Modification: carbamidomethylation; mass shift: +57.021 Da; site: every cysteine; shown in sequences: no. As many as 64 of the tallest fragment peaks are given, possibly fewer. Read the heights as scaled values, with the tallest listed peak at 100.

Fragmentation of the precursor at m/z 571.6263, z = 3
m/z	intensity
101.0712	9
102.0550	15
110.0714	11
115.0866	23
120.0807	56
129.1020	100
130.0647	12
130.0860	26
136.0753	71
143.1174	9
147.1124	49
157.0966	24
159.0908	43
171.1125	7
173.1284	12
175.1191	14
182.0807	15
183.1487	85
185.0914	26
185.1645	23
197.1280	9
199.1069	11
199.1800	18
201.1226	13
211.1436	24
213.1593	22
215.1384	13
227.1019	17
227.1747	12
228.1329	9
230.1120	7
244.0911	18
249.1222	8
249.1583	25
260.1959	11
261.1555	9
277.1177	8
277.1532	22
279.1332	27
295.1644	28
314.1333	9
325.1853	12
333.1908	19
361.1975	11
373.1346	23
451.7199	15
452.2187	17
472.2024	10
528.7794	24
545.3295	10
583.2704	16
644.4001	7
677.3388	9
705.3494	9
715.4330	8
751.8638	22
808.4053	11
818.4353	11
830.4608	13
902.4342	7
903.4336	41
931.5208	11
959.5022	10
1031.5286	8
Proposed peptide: PINEEVKPESWAWK (firm)
Mods: none | Chemical formula: C80H117N19O23 | Backbone bonds with an ion: 9 of 13
Assignments: 147.1124: y1 +K | 333.1908: y2 +W | 677.3388: y5 +SWA | 903.4336: y7 +PE | 452.2187: y7++ | 1031.5286: y8 +K | 751.8638: y12++ | 808.4053: y13++ +I | 211.1436: b2 +PI | 325.1853: b3 +N | 583.2704: b5 +EE | 129.1020: y1-H2O | 130.0860: y1-NH3 | 183.1487: a2 | 314.1333: int(PES) | 373.1346: int(NEE) | 472.2024: int(NEEV) | 102.0550: imm E | 159.0908: imm W

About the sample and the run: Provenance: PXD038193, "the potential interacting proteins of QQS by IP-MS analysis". The sample comes from Arabidopsis thaliana. Sample details: material: anthers; time: flower stage 12-15; genotype: QQS overexpression (35S:QQS-Flag); extract: anti-FLAG immunoprecipitation. Protease: trypsin. Measured on LTQ (HCD).